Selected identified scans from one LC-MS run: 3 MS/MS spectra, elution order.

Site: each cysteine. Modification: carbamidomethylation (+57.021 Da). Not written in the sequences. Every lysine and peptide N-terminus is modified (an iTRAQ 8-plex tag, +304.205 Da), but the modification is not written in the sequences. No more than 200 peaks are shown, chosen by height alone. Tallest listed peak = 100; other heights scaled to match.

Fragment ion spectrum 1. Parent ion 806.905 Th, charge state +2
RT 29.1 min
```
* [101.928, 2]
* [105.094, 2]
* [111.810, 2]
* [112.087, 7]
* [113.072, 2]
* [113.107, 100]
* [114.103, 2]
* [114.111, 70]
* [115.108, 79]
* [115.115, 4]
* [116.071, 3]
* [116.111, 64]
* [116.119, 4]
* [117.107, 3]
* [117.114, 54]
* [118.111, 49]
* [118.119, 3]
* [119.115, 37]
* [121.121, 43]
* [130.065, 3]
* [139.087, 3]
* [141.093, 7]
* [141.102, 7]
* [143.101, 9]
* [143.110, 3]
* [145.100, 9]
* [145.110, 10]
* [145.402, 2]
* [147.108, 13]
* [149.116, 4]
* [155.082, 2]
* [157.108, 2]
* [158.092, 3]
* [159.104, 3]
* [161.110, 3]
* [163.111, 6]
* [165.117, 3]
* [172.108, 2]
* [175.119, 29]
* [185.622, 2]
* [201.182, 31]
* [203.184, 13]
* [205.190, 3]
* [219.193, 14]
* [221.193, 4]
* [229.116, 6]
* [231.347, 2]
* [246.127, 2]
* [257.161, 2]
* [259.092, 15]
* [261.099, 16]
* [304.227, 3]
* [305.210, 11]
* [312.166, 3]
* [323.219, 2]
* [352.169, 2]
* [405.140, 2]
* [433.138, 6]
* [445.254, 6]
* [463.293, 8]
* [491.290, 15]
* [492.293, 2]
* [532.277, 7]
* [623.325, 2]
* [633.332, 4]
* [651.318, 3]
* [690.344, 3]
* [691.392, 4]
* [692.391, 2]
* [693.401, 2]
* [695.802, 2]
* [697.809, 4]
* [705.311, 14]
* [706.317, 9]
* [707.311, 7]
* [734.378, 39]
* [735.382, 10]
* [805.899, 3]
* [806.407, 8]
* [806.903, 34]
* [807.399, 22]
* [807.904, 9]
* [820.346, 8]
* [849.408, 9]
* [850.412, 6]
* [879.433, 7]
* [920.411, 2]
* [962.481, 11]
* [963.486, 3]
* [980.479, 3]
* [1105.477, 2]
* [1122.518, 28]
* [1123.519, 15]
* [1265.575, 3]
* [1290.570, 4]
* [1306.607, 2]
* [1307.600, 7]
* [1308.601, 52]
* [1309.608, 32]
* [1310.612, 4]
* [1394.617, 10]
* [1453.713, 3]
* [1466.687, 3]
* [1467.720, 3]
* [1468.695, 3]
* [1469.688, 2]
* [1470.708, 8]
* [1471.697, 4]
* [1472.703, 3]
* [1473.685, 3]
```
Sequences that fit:
- WCIDSTTGNVR, probability 95%
- WCIDTSTGNVR, probability 5%
The peaks leave doubt about the order of one residue pair.
Mods: only the fixed ones
Elemental formula: C61[13C]7H109N20[15N]O22S
Calculated monoisotopic mass: 1611.7982 Da
Fragment matches (top candidate):
* 113.107 = tag reporter
* 115.108 = tag reporter
* 114.111 = tag reporter
* 116.111 = tag reporter
* 117.114 = tag reporter
* 118.111 = tag reporter
* 121.121 = tag reporter
* 734.378 = y7
* 119.115 = tag reporter
* 806.903 = prec^2
* 175.119 = y1
* 1122.518 = y10
* 807.399 = prec^2 M+1
* 1123.519 = y10 M+1
* 491.290 = b1
* 962.481 = y9
* 305.210 = tag ion
* 735.382 = y7 M+1
* 849.408 = y8
* 807.904 = prec^2 M+2
* 463.293 = a1
* 112.087 = immonium R-NH3
* 879.433 = b4
* 445.254 = y4
* 850.412 = y8 M+1
* 115.115 = tag reporter
* 116.119 = tag reporter
* 158.092 = y1-NH3
* 117.107 = tag reporter
* 118.119 = tag reporter
* 651.318 = b2
* 963.486 = y9 M+1
* 114.103 = tag reporter
* 492.293 = b1 M+1
* 257.161 = y2-NH3
* 623.325 = a2
* 157.108 = y1-H2O

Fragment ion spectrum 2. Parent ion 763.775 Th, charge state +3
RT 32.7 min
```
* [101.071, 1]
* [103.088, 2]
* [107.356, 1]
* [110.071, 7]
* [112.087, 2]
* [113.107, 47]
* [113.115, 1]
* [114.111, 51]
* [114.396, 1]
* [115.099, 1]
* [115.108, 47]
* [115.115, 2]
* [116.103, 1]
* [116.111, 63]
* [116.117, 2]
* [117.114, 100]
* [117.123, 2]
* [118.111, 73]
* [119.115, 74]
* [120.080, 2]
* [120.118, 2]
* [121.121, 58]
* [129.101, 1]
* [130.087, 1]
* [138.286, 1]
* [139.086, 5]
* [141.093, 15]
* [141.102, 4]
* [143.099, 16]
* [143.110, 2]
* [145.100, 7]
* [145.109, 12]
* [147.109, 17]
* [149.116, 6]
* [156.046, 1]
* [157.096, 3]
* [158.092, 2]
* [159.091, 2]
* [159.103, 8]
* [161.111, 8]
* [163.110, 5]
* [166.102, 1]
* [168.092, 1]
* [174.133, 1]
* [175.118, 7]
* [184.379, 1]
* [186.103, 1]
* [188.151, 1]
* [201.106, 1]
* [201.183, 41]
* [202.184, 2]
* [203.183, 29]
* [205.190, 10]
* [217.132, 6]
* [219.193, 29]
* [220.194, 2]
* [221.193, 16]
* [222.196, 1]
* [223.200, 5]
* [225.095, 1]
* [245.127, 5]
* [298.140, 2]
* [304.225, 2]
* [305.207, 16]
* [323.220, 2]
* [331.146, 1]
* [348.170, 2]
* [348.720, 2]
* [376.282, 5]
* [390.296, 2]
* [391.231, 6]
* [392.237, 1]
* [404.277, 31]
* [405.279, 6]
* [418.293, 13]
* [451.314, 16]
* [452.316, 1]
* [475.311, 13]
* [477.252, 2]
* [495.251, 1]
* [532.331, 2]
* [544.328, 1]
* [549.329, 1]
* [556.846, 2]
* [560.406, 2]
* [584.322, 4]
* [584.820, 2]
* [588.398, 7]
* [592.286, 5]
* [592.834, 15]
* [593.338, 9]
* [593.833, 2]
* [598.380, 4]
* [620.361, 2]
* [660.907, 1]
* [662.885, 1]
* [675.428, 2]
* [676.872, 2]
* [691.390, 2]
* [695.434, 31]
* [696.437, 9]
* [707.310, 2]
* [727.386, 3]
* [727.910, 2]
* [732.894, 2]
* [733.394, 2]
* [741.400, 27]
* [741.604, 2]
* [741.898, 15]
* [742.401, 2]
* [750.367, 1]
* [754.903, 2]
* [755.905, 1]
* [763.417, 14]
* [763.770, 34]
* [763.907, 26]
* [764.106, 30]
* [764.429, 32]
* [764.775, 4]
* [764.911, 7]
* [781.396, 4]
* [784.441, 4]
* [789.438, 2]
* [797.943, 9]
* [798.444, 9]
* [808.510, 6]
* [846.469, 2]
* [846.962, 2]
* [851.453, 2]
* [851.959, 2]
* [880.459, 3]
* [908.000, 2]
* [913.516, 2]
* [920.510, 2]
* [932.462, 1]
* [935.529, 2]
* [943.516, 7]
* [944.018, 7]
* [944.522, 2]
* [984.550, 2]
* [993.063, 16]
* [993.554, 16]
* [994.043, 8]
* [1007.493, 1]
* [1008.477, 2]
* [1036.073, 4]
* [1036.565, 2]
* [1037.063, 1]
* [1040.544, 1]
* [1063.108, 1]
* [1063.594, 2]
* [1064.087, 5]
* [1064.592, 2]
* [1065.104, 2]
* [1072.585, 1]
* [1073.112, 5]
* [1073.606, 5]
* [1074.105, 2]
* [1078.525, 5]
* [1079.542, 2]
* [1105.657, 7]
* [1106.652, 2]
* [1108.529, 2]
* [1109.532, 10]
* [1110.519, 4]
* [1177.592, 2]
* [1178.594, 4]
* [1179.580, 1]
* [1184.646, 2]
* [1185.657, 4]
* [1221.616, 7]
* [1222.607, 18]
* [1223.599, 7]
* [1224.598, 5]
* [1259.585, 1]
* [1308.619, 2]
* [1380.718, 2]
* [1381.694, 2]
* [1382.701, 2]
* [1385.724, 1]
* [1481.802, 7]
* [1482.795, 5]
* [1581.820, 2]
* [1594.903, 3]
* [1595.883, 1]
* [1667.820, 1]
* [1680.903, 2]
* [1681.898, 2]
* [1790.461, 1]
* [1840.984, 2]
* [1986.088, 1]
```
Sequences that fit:
- VALSHTRDPAEIPFK, probability 99%
Mods: only the fixed ones
Elemental formula: C90[13C]14H169N27[15N]2O28
Calculated monoisotopic mass: 2288.3102 Da
Fragment matches:
* 117.114 = tag reporter
* 119.115 = tag reporter
* 118.111 = tag reporter
* 116.111 = tag reporter
* 121.121 = tag reporter
* 114.111 = tag reporter
* 115.108 = tag reporter
* 113.107 = tag reporter
* 763.770 = prec^3
* 404.277 = b1
* 695.434 = y3
* 764.106 = prec^3 M+1
* 741.400 = b11^2
* 451.314 = y1
* 592.834 = b8^2
* 741.898 = b11^2 M+1
* 475.311 = b2
* 696.437 = y3 M+1
* 593.338 = b8^2 M+1
* 798.444 = b12^2 M+1
* 797.943 = b12^2
* 944.018 = y14^2 M+1
* 1481.802 = b11
* 943.516 = y14^2
* 1105.657 = y7
* 588.398 = b3
* 110.071 = immonium H
* 808.510 = y4
* 405.279 = b1 M+1
* 376.282 = a1
* 1482.795 = b11 M+1
* 598.380 = y2
* 584.322 = b8-NH3^2
* 1594.903 = b12
* 732.894 = b11-NH3^2
* 851.453 = y12^2
* 120.118 = tag reporter
* 115.115 = tag reporter
* 944.522 = y14^2 M+2
* 1184.646 = b8
* 298.140 = int. PAE
* 851.959 = y12^2 M+1
* 742.401 = b11^2 M+2
* 1106.652 = y7 M+1
* 560.406 = a3
* 584.820 = b8-NH3^2 M+1
* 675.428 = b4
* 733.394 = b11-NH3^2 M+1
* 789.438 = b12-NH3^2
* 846.469 = b13^2
* 913.516 = b6
* 116.117 = tag reporter
* 908.000 = y13^2
* 112.087 = immonium R-NH3
* 676.872 = b10^2
* 113.115 = tag reporter
* 452.316 = y1 M+1
* 544.328 = y7-H2O^2
* 116.103 = tag reporter

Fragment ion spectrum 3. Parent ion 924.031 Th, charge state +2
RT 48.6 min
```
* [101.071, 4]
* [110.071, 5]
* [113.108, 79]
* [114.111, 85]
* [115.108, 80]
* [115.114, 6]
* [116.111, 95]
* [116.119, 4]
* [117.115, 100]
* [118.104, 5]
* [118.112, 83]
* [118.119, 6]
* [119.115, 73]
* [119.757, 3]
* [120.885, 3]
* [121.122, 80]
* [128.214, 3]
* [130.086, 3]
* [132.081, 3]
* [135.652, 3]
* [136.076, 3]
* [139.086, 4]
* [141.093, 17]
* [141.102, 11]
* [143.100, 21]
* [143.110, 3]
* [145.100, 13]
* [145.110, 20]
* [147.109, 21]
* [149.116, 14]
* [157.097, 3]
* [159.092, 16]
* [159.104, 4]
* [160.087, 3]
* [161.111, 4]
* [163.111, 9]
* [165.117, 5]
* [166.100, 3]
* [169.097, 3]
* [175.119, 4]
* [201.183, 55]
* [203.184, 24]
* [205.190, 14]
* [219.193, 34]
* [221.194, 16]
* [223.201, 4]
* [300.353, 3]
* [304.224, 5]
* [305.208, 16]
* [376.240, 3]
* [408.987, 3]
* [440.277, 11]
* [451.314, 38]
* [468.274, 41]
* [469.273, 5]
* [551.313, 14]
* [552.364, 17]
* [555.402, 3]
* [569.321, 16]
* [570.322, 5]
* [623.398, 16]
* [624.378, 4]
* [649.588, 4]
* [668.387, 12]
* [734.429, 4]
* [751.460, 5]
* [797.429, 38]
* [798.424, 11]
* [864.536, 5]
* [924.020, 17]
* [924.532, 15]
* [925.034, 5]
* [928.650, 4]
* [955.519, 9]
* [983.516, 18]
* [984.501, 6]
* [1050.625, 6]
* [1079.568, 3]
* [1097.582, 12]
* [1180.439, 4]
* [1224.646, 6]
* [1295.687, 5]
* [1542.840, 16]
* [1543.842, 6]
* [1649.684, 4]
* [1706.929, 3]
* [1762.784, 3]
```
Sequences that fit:
- YTVEWLQATK, probability 99%
Mods: only the fixed ones
Elemental formula: C72[13C]14H135N19[15N]2O23
Calculated monoisotopic mass: 1846.0450 Da
Fragment matches:
* 117.115 = tag reporter
* 116.111 = tag reporter
* 114.111 = tag reporter
* 118.112 = tag reporter
* 115.108 = tag reporter
* 121.122 = tag reporter
* 113.108 = tag reporter
* 119.115 = tag reporter
* 468.274 = b1
* 797.429 = b4
* 451.314 = y1
* 983.516 = b5
* 924.020 = prec^2
* 552.364 = y2
* 305.208 = tag ion
* 569.321 = b2
* 623.398 = y3
* 159.092 = immonium W
* 551.313 = b2-H2O
* 668.387 = b3
* 440.277 = a1
* 955.519 = a5
* 1224.646 = b7
* 115.114 = tag reporter
* 118.119 = tag reporter
* 1050.625 = y6
* 751.460 = y4
* 469.273 = b1 M+1
* 864.536 = y5
* 1295.687 = b8
* 118.104 = tag reporter
* 570.322 = b2 M+1
* 116.119 = tag reporter
* 101.071 = immonium Q
* 734.429 = y4-NH3
* 136.076 = immonium Y

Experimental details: The sample was obtained from Prorocentrum donghaiense. The sample: material: cells; medium: K medium in filtered seawater (30 psu); itraq mix: 19, 22, 25 and 28 °C, two biological replicates each. Proteolysis was carried out with trypsin. Acquisition: HCD on Q Exactive.